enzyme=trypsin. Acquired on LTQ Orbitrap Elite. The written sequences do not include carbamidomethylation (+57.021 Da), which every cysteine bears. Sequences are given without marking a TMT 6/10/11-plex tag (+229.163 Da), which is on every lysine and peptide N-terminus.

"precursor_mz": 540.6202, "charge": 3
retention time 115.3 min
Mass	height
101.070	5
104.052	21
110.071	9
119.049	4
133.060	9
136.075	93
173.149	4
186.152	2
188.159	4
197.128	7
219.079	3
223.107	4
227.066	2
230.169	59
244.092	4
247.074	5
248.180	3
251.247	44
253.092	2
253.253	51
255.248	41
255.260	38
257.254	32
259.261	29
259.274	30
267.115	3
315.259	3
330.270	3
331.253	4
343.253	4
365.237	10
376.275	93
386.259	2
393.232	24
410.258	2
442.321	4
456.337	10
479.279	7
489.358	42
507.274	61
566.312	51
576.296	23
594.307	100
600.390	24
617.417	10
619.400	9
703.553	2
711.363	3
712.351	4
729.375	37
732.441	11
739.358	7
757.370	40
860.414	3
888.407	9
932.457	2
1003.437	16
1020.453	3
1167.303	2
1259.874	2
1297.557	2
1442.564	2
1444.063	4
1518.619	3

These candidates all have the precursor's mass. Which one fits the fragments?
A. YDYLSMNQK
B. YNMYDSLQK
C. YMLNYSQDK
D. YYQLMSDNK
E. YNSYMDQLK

Answer E: YNSYMDQLK. Matched ions (b and y): 2 for A, 5 for B, 2 for C, 2 for D and 10 for E.

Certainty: 99%
Assigned peaks: 376.275 -> y1 +K | 489.358 -> y2 +L | 617.417 -> y3 +Q | 732.441 -> y4 +D | 393.232 -> b1 +Y | 507.274 -> b2 +N | 594.307 -> b3 +S | 757.370 -> b4 +Y | 888.407 -> b5 +M | 1003.437 -> b6 +D | 600.390 -> y3-NH3 | 576.296 -> b3-H2O | 739.358 -> b4-H2O | 365.237 -> a1 | 479.279 -> a2 | 566.312 -> a3 | 729.375 -> a4 | 860.414 -> a5 | 219.079 -> int. MD-CO | 244.092 -> int. DQ | 247.074 -> int. MD | 101.070 -> imm(Q) | 104.052 -> imm(M) | 136.075 -> imm(Y) | 230.169 -> whole tag